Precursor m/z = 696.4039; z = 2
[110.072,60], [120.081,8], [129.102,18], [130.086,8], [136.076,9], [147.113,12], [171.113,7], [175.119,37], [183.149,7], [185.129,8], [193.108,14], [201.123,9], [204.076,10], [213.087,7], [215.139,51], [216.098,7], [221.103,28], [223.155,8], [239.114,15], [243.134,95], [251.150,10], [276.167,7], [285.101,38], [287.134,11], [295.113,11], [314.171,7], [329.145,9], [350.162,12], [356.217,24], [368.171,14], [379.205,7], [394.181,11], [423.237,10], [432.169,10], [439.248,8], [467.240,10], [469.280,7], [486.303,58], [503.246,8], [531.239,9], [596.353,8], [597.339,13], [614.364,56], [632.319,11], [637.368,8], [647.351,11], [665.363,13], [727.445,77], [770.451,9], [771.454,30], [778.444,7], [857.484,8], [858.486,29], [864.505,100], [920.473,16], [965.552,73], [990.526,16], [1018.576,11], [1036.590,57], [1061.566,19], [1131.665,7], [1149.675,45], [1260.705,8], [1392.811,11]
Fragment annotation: {"175.119": "y1", "276.167": "y2", "486.303": "y4", "614.364": "y5", "727.445": "y6", "864.505": "y7", "965.552": "y8", "1036.590": "y9", "1149.675": "y10", "243.134": "b2", "356.217": "b3", "665.363": "b6", "778.444": "b7", "469.280": "y4-NH3", "596.353": "y5-H2O", "597.339": "y5-NH3", "1018.576": "y9-H2O", "1131.665": "y10-H2O", "1260.705": "y11-H2O", "647.351": "b6-H2O", "215.139": "a2", "637.368": "a6", "185.129": "int. LA", "221.103": "int. TH-H2O", "223.155": "int. HI-CO", "239.114": "int. TH", "251.150": "int. HI", "314.171": "int. ELA", "423.237": "int. LATH", "110.072": "immonium H"}
What it could be:
#1 LELATHIQPITR (99%)
Theoretical neutral mass: 1390.7932 Da
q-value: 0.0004
Neutral mass: 1390.793 Da
Order not fixed by the main ion series: L1-E2, P9-I10

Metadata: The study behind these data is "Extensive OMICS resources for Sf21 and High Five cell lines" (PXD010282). Species in the dataset: Spodoptera frugiperda and Trichoplusia ni. Recorded for this sample: strain: Sf21; material: cells; extract: tryptic peptides, high pH reversed-phase prefractionated; method: MaxQuant Andromeda peak list, HCD FTMS. The peptides come from proteins digested with trypsin. The software merged each recognised isotope cluster into one peak at charge 1.